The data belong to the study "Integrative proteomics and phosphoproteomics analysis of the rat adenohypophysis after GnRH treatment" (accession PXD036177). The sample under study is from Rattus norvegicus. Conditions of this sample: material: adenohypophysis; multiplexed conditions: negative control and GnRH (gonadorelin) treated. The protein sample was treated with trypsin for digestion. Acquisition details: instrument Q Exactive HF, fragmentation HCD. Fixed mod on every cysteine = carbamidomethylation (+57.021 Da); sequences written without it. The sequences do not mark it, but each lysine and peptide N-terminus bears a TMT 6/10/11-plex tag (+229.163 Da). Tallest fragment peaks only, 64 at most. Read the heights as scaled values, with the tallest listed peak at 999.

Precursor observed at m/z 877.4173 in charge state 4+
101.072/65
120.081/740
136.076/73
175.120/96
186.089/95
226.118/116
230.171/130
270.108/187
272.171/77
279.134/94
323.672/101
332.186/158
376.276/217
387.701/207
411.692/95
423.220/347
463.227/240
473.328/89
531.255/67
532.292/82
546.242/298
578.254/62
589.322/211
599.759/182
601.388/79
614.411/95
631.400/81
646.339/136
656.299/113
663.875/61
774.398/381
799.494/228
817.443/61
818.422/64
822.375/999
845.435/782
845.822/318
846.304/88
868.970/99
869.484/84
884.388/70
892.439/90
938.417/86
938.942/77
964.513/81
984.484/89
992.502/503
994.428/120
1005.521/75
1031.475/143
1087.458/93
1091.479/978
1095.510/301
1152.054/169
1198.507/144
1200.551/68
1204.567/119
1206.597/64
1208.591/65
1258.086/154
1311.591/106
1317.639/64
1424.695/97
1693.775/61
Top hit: SNTGGQAFPQCVFDHWQILPGDPFDNSSR
Certainty: secure, 99%
Could also be: none
Calculated mass: 3505.6312 Da
Precursor mass error: +2.5 ppm
Neutral mass: 3505.640 Da
Order not shown by the fragments: S1-T3, P9-W16, G21-D22, P23-F24, N26-S28
Peaks accounted for: 101.07: immonium Q, 120.08: immonium F, 175.12: y1, 186.09: internal GQ, 226.12: internal PQ, 230.17: intact tag, 270.11: internal PGD, 411.69: y7++, 463.23: y4, 532.29: b3, 546.24: y10++, 578.25: y5, 589.32: b4, 646.34: b5, 774.40: b6, 817.44: a7, 822.38: y7, 845.44: b7, 964.51: a8, 992.50: b8, 994.43: y9, 1031.48: b16++, 1091.48: y10, 1095.51: b17++, 1152.05: b18++, 1200.55: y20-H2O++, 1204.57: y11, 1208.59: b19++, 1258.09: y21++, 1317.64: y12